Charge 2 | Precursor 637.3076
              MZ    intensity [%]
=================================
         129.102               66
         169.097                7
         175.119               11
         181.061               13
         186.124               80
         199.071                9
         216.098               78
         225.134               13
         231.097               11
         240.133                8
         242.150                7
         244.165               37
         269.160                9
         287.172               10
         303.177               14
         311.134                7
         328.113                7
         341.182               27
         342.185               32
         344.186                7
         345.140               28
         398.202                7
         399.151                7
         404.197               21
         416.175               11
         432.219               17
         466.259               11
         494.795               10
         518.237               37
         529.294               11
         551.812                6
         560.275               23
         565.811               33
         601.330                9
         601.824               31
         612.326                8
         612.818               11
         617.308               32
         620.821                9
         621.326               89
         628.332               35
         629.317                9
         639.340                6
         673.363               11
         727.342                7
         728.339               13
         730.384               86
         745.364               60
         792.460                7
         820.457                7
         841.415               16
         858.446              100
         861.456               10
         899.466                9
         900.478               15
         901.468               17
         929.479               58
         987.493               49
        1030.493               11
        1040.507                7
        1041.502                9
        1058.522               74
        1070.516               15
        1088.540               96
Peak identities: 175.119 [y1+], 199.071 [b2-NH3+], 216.098 [b2+], 303.177 [y2+], 328.113 [b3-NH3+], 345.140 [b3+], 399.151 [b4-NH3+], 416.175 [b4+], 432.219 [y3+], 560.275 [y4+], 673.363 [y5+], 730.384 [y6+], 841.415 [y7-NH3+], 858.446 [y7+], 929.479 [y8+], 1040.507 [y9-H2O+], 1041.502 [y9-NH3+], 1058.522 [y9+]
Proposed peptides:
#1 SQEAQGLQEQR, near certain
Theoretical neutral mass: 1272.6058 Da | Error: -4.1 ppm | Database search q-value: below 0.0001 | Taxon: Mus musculus | Stretches of unproven order: S1-Q2
Another precursor seems to contribute: GKTEIQVNC[Carbamidomethyl]PK (2+, m/z 637.33): 186.124 [b2+], 244.165 [y2+], 287.172 [b3+], 404.197 [y3+], 518.237 [y4+], 529.294 [b5+], 617.308 [y5+], 745.364 [y6+], 987.493 [y8+], 1030.493 [b9+], 1088.540 [y9+]

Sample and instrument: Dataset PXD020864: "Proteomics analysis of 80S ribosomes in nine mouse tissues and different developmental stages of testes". The sample was prepared from Mus musculus. Experimental condition: material: kidney; time: adult; extract: 80S ribosome (monosome) proteins. Digestion protease: trypsin. MS2 spectra: HCD, acquired on Orbitrap Fusion Lumos.